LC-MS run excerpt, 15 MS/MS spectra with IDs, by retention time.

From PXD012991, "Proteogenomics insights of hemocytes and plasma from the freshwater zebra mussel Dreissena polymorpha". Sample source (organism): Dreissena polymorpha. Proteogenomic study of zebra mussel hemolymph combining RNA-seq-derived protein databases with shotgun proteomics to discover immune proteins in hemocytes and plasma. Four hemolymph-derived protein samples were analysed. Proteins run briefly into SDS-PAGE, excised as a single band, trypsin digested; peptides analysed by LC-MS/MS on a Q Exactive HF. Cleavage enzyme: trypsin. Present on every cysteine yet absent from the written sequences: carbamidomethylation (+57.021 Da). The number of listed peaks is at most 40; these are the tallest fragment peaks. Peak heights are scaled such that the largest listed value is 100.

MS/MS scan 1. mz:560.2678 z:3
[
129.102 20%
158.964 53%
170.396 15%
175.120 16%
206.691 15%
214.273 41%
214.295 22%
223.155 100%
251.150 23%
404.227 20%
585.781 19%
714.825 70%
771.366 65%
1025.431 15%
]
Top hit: HIEESHVDRGDTQR
Certainty: 90%
Protein's organism: Dreissena polymorpha
Peak assignments:
y1 175.120
a2 223.155
b2 251.150
y3 404.227
y10++ 585.781
y12++ 714.825
y13++ 771.366

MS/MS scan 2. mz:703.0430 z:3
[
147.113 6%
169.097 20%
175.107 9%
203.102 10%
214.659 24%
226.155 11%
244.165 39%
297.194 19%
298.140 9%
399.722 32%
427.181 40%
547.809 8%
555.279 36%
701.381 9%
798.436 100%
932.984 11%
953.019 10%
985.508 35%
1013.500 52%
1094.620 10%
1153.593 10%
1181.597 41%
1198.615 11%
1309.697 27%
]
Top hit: TTSNPRPTSAPAKPAEEKPK
Certainty: 90%
Protein's organism: Dreissena polymorpha
Peak assignments:
y1 147.113
int AP 169.097
a2 175.107
b2 203.102
y2-H2O 226.155
y2 244.165
int PAK 297.194
int PAE 298.140
y7++ 399.722
int PAEE 427.181
y10++ 547.809
int PAEEK 555.279
y6 701.381
y7 798.436
y18++ 953.019
a10 985.508
b10 1013.500
y10 1094.620
a12 1153.593
b12 1181.597
b13 1309.697

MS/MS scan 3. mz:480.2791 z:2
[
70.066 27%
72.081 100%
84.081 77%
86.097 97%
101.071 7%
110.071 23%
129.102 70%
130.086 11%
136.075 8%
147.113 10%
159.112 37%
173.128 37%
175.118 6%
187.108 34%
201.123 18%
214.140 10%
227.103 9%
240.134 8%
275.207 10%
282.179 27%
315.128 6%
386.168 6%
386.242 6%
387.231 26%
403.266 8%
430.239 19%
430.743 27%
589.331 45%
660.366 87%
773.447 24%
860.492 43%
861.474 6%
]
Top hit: VSLAGEQKK
Certainty: 99%
Protein's organism: Dreissena polymorpha
Peak assignments:
immonium V 72.081
immonium K-NH3 84.081
immonium L/I 86.097
immonium Q 101.071
y1-H2O 129.102
y1-NH3 130.086
y1 147.113
a2 159.112
int SL-CO 173.128
b2 187.108
int SL 201.123
y2 275.207
b3-H2O 282.179
int GEQ 315.128
int AGEQ 386.168
y3-NH3 386.242
y7++ 387.231
y3 403.266
y8++ 430.743
y5 589.331
y6 660.366
y7 773.447
y8 860.492

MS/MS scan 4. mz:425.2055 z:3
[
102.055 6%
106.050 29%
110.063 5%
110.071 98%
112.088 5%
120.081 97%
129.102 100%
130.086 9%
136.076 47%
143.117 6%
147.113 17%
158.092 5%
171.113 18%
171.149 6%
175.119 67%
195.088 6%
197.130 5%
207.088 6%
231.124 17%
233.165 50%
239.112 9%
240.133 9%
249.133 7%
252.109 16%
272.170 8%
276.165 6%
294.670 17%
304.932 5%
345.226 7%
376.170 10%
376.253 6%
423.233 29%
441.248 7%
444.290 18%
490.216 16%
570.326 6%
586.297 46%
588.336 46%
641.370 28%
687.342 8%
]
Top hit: THHNPTYFTR
Certainty: 99%
Protein's organism: Dreissena polymorpha
Peak assignments:
immonium H 110.071
immonium R-NH3 112.088
immonium F 120.081
immonium Y 136.076
y1-NH3 158.092
y1 175.119
b2 239.112
int HN 252.109
y2 276.165
b3 376.170
y3 423.233
b4 490.216
y4 586.297
y5 687.342

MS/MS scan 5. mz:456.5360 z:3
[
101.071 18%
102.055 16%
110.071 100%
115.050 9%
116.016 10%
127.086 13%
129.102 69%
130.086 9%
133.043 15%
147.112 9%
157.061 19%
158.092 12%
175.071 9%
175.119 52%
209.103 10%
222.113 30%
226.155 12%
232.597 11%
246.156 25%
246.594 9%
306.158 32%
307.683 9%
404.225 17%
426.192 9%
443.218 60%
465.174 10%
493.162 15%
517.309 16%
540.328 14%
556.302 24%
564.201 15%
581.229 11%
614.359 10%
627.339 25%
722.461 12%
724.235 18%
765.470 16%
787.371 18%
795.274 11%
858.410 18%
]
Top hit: QDEHACALHMR
Certainty: 99%
Protein's organism: Dreissena polymorpha
Peak assignments:
a1 101.071
immonium E 102.055
immonium H 110.071
immonium C(cam) 133.043
y1-NH3 158.092
y1 175.119
int HA 209.103
y3++ 222.113
b4-H2O++ 246.594
y2 306.158
y3-NH3 426.192
y3 443.218
b4-NH3 493.162
y4 556.302
b5-NH3 564.201
b5 581.229
y5 627.339
b6-NH3 724.235
y6 787.371
b7-NH3 795.274
y7 858.410

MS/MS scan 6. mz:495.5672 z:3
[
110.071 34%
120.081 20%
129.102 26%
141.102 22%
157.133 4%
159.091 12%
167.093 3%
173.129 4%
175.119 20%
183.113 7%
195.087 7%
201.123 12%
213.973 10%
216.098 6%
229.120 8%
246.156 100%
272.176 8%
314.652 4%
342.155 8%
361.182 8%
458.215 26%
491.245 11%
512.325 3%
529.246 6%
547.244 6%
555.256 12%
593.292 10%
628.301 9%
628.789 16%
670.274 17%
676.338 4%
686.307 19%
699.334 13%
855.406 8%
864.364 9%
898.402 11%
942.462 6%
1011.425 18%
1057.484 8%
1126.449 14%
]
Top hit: IDFGHPDRADDAR
Certainty: 99%
Protein's organism: Dreissena polymorpha
Peak assignments:
immonium H 110.071
immonium F 120.081
int GH-CO 167.093
y1 175.119
int GH 195.087
a2 201.123
b2 229.120
y2 246.156
int FGH 342.155
y3 361.182
y8++ 458.215
y5 547.244
y10++ 555.256
y11++ 628.789
int PDRADD 670.274
y12++ 686.307
y8-NH3 898.402

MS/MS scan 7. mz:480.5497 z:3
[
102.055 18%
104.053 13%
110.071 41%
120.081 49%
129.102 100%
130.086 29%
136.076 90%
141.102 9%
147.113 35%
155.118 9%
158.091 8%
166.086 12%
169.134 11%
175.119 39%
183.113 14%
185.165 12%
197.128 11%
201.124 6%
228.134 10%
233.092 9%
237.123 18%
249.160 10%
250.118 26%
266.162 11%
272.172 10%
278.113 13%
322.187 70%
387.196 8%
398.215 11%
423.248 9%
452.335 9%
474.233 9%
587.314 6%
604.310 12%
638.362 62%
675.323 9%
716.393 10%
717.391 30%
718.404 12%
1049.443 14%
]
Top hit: INYGGEMNYNHK
Certainty: 90%
Protein's organism: Dreissena polymorpha
Peak assignments:
immonium E 102.055
immonium M 104.053
immonium H 110.071
y1-H2O 129.102
y1-NH3 130.086
immonium Y 136.076
y1 147.113
b2 228.134
y2-H2O 266.162
int YGG 278.113
y3 398.215
y5 675.323
y9 1049.443

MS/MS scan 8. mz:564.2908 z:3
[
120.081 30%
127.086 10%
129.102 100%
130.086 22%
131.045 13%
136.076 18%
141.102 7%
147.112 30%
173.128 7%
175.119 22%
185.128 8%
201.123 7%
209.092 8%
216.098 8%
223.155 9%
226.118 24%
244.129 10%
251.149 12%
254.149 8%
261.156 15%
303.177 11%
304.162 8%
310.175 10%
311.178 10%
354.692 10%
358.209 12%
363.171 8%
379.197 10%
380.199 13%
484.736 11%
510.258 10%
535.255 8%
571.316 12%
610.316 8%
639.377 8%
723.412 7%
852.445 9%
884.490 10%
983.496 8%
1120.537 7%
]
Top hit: KNNTIHMELTFTNK
Certainty: 99%
Protein's organism: Dreissena polymorpha
Peak assignments:
immonium F 120.081
y1-H2O 129.102
y1-NH3 130.086
y1 147.112
b2-NH3 226.118
y2-NH3 244.129
y2 261.156
b6++ 354.692
b8++ 484.736
b5 571.316
y5 610.316
y6 723.412
y7 852.445
y8 983.496
y9 1120.537

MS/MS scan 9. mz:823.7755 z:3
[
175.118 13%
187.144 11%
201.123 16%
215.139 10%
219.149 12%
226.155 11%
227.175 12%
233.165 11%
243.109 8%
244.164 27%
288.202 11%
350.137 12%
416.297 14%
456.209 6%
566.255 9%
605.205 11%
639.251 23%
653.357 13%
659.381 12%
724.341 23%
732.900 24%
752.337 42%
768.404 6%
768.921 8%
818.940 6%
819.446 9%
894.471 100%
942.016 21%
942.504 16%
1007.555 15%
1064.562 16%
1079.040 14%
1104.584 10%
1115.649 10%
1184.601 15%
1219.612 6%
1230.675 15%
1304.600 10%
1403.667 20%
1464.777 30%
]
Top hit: ISGDTIFVTAPHDATSGIIGVNRK
Certainty: 90%
Protein's organism: Dreissena polymorpha
Peak assignments:
b2 201.123
b5-H2O 456.209
y14++ 732.900
y15++ 768.404
y16++ 818.940
y16++ isotope 819.446
y18++ 942.016
y11 1115.649
y12 1230.675
y14 1464.777

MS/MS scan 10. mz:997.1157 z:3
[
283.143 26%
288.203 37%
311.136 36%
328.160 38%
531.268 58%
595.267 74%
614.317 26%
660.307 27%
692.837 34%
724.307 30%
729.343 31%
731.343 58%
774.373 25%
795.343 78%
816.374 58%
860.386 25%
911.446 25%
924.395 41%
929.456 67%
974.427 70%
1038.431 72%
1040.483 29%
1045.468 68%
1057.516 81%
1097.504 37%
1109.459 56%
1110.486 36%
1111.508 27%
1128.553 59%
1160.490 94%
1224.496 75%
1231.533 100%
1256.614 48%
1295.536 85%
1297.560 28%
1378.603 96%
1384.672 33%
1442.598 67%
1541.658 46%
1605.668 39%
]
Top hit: KQDLEDSLQAQQYFADANEAESWM[+15.9949]R
Certainty: 99%
Peak assignments:
int QAQ 328.160
y4-CH4SO 531.268
y4 595.267
b5 614.317
y5-CH4SO 660.307
b12++ 692.837
y5 724.307
b6 729.343
y6-CH4SO 731.343
b13++ 774.373
y6 795.343
b7 816.374
y7-CH4SO 860.386
b8-H2O 911.446
y7 924.395
b8 929.456
y8-CH4SO 974.427
y8 1038.431
b9-NH3 1040.483
y9-CH4SO 1045.468
b9 1057.516
y9 1109.459
b10 1128.553
y10-CH4SO 1160.490
y10 1224.496
y11-CH4SO 1231.533
b11 1256.614
y11 1295.536
y12-CH4SO 1378.603
b12 1384.672
y12 1442.598
y13-CH4SO 1541.658
y13 1605.668

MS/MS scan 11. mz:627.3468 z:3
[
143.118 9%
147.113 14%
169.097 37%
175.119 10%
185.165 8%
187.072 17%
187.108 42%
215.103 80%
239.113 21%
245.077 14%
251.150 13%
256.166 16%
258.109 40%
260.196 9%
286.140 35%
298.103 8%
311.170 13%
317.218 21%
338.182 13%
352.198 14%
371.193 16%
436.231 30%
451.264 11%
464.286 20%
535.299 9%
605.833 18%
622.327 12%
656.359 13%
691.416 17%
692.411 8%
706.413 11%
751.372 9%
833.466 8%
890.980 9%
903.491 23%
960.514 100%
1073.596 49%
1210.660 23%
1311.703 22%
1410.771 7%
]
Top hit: VDAALVTHLGPDNLFGLK
Certainty: 99%
Protein's organism: Dreissena polymorpha
Peak assignments:
y1 147.113
int DA 187.072
a2 187.108
b2 215.103
int TH 239.113
int HL 251.150
int AAL 256.166
int DAA 258.109
y2 260.196
b3 286.140
y3 317.218
int VTH 338.182
int THL 352.198
int DAAL 371.193
int LVTH 451.264
y4 464.286
y11++ 605.833
y12++ 656.359
y6 691.416
y16++ 833.466
y17++ 890.980
y8 903.491
y9 960.514
y10 1073.596
y11 1210.660
y12 1311.703
y13 1410.771

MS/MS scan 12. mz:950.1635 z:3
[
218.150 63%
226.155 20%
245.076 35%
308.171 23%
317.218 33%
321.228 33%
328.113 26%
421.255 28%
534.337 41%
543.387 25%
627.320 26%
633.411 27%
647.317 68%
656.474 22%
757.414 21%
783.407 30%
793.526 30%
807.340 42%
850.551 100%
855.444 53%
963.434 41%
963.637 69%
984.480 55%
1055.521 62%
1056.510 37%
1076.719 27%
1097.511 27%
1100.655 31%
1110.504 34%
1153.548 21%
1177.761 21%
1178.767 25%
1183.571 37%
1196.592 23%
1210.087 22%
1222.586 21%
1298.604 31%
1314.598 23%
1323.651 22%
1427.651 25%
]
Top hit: KPIQCLDEAQDEDETLLGHLLLVAK
Certainty: 99%
Protein's organism: Dreissena polymorpha
Peak assignments:
y2 218.150
b2 226.155
int DE 245.076
int LGH 308.171
y3 317.218
b3-H2O 321.228
int LLGH 421.255
y5 543.387
b5 627.320
y6 656.474
y7 793.526
y8 850.551
b7 855.444
y9 963.637
b8 984.480
b9 1055.521
y10 1076.719
b20++ 1153.548
y11 1177.761
y11 isotope 1178.767
b10 1183.571
b21++ 1210.087
b11 1298.604
b12 1427.651

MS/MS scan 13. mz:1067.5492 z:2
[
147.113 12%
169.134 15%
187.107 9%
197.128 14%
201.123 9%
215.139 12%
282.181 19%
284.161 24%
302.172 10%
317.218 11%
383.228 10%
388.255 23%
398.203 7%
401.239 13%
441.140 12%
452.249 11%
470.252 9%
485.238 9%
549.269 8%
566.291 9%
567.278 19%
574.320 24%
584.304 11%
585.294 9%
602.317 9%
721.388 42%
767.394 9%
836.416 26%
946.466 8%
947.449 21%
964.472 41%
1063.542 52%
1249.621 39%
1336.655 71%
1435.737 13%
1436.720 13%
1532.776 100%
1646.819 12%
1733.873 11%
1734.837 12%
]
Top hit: VSLTSNPVSWVQDFGEAGLK
Certainty: 99%
Protein's organism: Dreissena polymorpha
Peak assignments:
y1 147.113
int PV-CO 169.134
b2 187.107
int PV 197.128
int SL 201.123
int LT 215.139
b3-H2O 282.181
int PVS 284.161
int SLT 302.172
y3 317.218
b4-H2O 383.228
y4 388.255
int SNPV 398.203
b4 401.239
y6 574.320
b6-H2O 584.304
b6-NH3 585.294
b6 602.317
y7 721.388
y8 836.416
y9-H2O 946.466
y9-NH3 947.449
y9 964.472
y10 1063.542
y11 1249.621
y12 1336.655
y14 1532.776
y15 1646.819

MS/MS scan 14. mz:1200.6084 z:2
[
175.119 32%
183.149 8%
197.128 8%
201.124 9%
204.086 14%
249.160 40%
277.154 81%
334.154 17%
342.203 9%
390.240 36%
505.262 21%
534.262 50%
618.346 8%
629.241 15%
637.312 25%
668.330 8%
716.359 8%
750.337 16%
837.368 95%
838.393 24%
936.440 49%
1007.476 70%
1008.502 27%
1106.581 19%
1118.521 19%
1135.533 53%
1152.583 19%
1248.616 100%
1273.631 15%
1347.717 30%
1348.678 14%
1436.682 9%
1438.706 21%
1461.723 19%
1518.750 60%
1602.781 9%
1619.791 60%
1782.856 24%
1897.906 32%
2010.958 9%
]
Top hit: IYLLDYTGNVLQAVSTDTNGSR
Certainty: 99%
Peak assignments:
y1 175.119
a2 249.160
b2 277.154
int LLD 342.203
b3 390.240
int YLLD 505.262
y5 534.262
b5 618.346
y7 750.337
y8 837.368
y9 936.440
y10 1007.476
y11 1135.533
b10 1152.583
y12 1248.616
y14 1461.723
y15 1518.750
y16-NH3 1602.781
y16 1619.791
y17 1782.856
y18 1897.906
y19 2010.958

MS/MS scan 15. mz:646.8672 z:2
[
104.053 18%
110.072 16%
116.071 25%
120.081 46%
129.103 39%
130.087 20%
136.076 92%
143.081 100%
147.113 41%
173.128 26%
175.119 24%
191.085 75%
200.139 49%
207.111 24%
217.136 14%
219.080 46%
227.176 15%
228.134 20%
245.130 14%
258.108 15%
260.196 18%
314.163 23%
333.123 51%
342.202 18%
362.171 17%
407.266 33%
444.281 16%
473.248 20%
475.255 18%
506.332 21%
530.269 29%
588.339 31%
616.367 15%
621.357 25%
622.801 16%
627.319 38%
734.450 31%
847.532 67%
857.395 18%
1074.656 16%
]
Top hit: SMNILIDVFLK
Certainty: 99%
Peak assignments:
immonium M 104.053
immonium F 120.081
y1-H2O 129.103
y1-NH3 130.087
y1 147.113
a2 191.085
int NI-CO 200.139
b2 219.080
int IL 227.176
int NI 228.134
y2 260.196
b3 333.123
int LID 342.202
int DVF 362.171
y3 407.266
int IDVF 475.255
y4 506.332
y5 621.357
y6 734.450
y7 847.532
y9 1074.656